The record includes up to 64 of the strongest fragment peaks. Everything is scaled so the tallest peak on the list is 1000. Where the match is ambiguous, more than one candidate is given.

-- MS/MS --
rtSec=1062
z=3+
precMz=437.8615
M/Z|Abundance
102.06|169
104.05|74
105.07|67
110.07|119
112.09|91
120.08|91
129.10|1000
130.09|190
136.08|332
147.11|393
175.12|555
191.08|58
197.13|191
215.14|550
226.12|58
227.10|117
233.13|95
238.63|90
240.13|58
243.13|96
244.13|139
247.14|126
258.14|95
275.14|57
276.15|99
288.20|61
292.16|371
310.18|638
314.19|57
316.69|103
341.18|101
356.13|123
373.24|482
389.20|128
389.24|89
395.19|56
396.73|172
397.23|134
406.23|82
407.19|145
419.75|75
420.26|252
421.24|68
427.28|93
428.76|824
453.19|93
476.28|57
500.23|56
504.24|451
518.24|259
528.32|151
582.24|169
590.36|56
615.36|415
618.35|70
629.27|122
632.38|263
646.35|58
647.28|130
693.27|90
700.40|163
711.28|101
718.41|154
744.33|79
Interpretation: KDPYPEEM[Oxidation]MR, 0.50; or KDPYPEEMM[Oxidation]R, 0.45
Localization is not certain.
Protein match: Tight junction protein 1 (TJP1, Q07157); Precursor neutral mass: 1310.563 Da
What each peak is (first sequence):
175.12: y1
504.24: b4
136.08: immonium Y
518.24: y4-CH4SO
102.06: immonium E
582.24: y4
244.13: b2
647.28: y5-CH4SO
389.20: y3-CH4SO
227.10: y3 2+
711.28: y5
341.18: b3
453.19: y3
112.09: immonium R-NH3
693.27: y5-H2O
744.33: y6-CH4SO
104.05: immonium M
226.12: b2-H2O

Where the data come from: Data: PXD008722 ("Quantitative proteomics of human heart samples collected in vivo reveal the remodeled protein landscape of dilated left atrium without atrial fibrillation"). Derived from Homo sapiens. The sample: material: right atrium biopsy; clinical group: mitral valve regurgitation; fraction: 3. Proteins were cut into peptides with trypsin. Spectra were acquired by HCD fragmentation; the instrument was Q Exactive.